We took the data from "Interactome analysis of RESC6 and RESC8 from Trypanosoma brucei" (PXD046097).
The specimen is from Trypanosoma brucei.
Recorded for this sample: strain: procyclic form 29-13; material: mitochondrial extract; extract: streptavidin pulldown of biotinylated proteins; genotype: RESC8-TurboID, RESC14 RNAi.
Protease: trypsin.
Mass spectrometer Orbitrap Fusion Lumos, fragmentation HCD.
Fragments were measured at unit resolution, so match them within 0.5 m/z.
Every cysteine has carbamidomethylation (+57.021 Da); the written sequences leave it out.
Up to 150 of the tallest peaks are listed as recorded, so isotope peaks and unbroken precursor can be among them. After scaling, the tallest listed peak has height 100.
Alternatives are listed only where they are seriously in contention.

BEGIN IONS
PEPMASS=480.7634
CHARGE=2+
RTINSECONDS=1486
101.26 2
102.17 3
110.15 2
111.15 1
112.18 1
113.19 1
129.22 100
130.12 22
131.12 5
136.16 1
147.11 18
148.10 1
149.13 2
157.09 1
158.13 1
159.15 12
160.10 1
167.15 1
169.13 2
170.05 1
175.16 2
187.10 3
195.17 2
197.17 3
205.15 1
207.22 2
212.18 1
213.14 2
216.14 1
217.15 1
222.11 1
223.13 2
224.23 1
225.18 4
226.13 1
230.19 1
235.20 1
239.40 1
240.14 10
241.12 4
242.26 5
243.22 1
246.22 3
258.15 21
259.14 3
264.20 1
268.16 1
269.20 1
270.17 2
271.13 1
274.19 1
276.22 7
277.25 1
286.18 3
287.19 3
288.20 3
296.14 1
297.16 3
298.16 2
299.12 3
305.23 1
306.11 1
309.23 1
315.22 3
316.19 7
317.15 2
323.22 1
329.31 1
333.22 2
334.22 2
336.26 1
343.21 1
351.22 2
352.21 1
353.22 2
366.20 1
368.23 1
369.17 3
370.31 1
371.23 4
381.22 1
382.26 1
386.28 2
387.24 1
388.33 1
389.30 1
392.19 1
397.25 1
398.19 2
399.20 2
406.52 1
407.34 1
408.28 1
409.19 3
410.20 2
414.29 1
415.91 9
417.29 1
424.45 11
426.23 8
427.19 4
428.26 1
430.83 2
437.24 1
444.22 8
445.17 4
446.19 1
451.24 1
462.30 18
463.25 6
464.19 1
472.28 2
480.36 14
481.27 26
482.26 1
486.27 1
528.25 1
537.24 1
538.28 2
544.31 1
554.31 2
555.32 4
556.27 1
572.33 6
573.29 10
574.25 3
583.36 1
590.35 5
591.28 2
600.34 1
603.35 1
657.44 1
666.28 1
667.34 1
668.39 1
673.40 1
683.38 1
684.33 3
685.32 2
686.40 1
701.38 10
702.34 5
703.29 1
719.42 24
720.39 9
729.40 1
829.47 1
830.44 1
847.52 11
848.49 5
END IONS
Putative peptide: LKEQWEK
Conf.: 0.99
PTMs: none
Molecular formula: C44H69N11O13
Precursor mass error: +4.8 ppm
Intensity explained: 51%
Cleavages seen: 6 of 6
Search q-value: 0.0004
From protein: Uncharacterized protein (TB927.1.4230, Q4GYF5)
Protein positions: 379-385
Species: Trypanosoma brucei
Peak annotations: y1-H2O = 129.22, y1 = 147.11, Imm-W = 159.15, b2-NH3 = 225.18, b2 = 242.26, y2-H2O = 258.15, y2 = 276.22, b3 = 371.23, y6²⁺ = 424.45, y3-H2O = 444.22, y3 = 462.30, y3 M+1 = 463.25, y4-H2O = 572.33, y4-NH3 = 573.29, y4-NH3 M+1 = 574.25, y4 = 590.35, y4 M+1 = 591.28, y5-H2O = 701.38, y5 = 719.42, y5 M+1 = 720.39, y6 = 847.52, y6 M+1 = 848.49